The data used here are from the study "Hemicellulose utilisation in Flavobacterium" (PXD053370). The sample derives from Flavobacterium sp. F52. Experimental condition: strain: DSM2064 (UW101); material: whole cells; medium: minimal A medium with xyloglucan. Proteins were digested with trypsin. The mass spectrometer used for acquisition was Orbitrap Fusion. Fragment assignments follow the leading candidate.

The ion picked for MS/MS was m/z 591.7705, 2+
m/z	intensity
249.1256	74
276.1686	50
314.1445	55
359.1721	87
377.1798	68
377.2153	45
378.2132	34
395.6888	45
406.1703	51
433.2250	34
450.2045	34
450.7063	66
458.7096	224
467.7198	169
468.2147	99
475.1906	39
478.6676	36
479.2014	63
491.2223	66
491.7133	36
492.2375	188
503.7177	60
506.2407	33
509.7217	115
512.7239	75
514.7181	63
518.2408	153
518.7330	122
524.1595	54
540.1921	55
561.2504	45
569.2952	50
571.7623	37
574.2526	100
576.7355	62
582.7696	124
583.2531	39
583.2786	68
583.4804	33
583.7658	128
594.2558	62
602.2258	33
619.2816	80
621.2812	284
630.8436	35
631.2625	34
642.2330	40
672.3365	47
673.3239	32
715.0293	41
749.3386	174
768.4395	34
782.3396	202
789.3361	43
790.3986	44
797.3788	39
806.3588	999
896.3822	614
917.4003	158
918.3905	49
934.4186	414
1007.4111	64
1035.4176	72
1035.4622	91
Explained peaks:
| m/z | ion |
|---|---|
| 249.13 | b2 |
| 276.17 | y2 |
| 314.14 | int. QGQ |
| 359.17 | b3-H2O |
| 377.18 | b3 |
| 377.22 | y3 |
| 458.71 | y8-H2O²⁺ |
| 467.72 | y8²⁺ |
| 492.24 | y4 |
| 509.72 | y9-NH3²⁺ |
| 518.24 | y9²⁺ |
| 582.77 | prec-H2O²⁺ |
| 583.25 | prec-NH3²⁺ |
| 621.28 | y5 |
| 749.34 | y6 |
| 789.34 | y7-NH3 |
| 806.36 | y7 |
| 917.40 | y8-NH3 |
| 934.42 | y8 |
| 1035.46 | y9 |
Possible sequences:
1) FTQGQEDTTR: 99%
Elemental formula: C48H75N15O20
Calculated monoisotopic mass: 1181.5313 Da
Share of listed intensity explained: 53%
Bond coverage: 8 of 9
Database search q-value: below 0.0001